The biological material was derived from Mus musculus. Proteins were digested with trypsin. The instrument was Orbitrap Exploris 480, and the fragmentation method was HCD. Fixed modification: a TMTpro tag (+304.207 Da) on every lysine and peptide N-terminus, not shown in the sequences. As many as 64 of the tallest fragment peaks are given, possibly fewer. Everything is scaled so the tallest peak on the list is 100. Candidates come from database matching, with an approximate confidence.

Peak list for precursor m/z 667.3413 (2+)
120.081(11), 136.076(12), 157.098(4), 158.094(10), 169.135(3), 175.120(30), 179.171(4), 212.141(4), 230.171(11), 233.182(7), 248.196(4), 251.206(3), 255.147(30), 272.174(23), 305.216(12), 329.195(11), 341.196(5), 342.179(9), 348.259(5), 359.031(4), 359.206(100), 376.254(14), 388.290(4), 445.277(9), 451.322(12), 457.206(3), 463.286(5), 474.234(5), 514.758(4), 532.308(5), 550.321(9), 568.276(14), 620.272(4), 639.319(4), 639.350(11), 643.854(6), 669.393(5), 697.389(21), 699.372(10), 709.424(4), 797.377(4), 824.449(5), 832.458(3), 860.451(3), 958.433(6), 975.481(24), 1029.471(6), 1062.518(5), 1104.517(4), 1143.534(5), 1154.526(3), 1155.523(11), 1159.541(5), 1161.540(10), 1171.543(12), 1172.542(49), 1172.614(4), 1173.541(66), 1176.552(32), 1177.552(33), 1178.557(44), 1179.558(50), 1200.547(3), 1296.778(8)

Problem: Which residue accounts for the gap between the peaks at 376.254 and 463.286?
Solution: The interval measures 87.032 and matches serine (S), residue mass 87.032.

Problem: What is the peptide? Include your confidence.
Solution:
1. ASSFYDSPR, 0.99

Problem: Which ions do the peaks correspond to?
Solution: y1 (175.120); y2 (272.174); y3 (359.206); y4 (474.234); y8 (958.433); b1 (376.254); b2 (463.286); b3 (550.321); b4 (697.389); b5 (860.451); b6 (975.481); b7 (1062.518); y1-NH3 (158.094); y2-NH3 (255.147); y3-H2O (341.196); y3-NH3 (342.179); y4-NH3 (457.206); y5-NH3 (620.272); b2-H2O (445.277); b3-H2O (532.308); a1 (348.259); a4 (669.393); a5 (832.458); imm. F (120.081); imm. Y (136.076); cleaved tag (305.216)

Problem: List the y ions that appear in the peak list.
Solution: y1, y2, y3, y4 and y8.

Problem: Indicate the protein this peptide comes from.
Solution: Msx2-interacting protein (Spen, Q62504), residues 1410 to 1418.

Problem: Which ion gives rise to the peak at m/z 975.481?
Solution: The annotation at m/z 975.481 is b6, which stands for the first 6 residues (ASSFYD), charge 1+.